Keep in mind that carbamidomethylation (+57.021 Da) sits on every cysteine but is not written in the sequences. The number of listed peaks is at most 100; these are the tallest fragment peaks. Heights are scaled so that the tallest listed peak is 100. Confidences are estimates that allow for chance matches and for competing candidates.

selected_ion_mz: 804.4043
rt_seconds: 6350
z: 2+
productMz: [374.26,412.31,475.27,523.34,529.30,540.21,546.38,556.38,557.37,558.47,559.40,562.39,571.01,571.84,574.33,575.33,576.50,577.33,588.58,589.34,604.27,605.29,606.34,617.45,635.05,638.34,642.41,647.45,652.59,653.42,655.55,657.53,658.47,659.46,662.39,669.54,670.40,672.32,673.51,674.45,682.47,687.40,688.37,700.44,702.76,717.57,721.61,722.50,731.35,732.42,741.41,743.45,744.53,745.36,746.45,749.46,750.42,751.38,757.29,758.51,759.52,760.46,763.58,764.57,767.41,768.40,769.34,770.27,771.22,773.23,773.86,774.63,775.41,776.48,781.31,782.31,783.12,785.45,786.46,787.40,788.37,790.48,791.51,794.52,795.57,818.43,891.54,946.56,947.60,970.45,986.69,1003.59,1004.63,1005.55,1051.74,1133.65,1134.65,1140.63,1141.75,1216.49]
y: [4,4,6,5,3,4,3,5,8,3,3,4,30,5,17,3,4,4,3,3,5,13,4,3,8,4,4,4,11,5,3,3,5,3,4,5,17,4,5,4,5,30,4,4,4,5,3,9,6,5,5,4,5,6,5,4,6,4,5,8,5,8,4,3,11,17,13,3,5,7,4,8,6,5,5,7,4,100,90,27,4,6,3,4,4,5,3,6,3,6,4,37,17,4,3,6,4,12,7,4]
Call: (fo)-YLYHGQTLETLGGK
Confidence: more likely than not
Competing matches: n/a
Precursor neutral mass: 1606.794 Da
Interpreted peaks: y4 at 374.26, y5 at 475.27, y11(2+) at 571.01, a4 at 577.33, b4 at 605.29, b4 iso1 at 606.34, y12(2+) at 652.59, b5 at 662.39, b13-H2O(2+) at 722.50, b6 at 790.48, b6 iso1 at 791.51, y8 at 818.43, b7 at 891.54, y9 at 946.56, y9 iso1 at 947.60, y10 at 1003.59, y10 iso1 at 1004.63, b9 at 1133.65, b9 iso1 at 1134.65, y11 at 1140.63, y11 iso1 at 1141.75

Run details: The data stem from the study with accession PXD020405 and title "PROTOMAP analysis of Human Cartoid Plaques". Sample from Homo sapiens. Sample conditions: material: carotid atherosclerotic plaque tissue; clinical group: carotid atherosclerosis; method: SDS-PAGE in-gel tryptic digest, label-free LC-MS/MS; fraction: gel band 9. Digestion enzyme: trypsin. Dissociation method: CID. Fragment tolerance: 0.5 m/z.